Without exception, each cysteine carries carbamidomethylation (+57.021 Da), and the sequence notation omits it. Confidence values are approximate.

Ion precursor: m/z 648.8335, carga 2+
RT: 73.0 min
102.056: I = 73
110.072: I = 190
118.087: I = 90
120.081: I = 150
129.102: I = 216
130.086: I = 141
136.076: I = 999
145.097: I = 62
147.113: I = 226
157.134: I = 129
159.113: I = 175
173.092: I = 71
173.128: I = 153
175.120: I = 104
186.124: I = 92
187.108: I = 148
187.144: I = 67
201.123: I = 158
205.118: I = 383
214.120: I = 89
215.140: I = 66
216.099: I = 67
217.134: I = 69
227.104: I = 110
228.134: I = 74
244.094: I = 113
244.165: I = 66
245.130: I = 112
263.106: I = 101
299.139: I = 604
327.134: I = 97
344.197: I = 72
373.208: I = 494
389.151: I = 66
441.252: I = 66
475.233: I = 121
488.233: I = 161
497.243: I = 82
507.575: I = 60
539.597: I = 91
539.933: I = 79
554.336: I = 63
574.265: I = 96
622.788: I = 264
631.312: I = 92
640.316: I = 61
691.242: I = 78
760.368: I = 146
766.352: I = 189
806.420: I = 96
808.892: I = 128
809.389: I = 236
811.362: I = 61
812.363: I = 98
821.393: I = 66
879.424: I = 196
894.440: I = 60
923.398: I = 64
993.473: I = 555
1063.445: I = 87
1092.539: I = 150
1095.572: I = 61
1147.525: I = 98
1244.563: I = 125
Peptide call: ATDGGAHGVINVSV
Certainty: 80%
Could also be: anything else (20%)
Observed mass: 1295.652 Da
Assignments:
m/z 993.47: b11
m/z 205.12: y2
m/z 879.42: b10
m/z 110.07: imm(H)
m/z 766.35: b9
m/z 488.23: b11-H2O 2+
m/z 1092.54: b12
m/z 187.11: y2-H2O
m/z 327.13: b4-H2O
m/z 118.09: y1
m/z 497.24: b11 2+
m/z 173.09: b2
m/z 145.10: a2
m/z 640.32: precursor-NH3 2+

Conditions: Digestion was done with trypsin. Fragmentation method: HCD.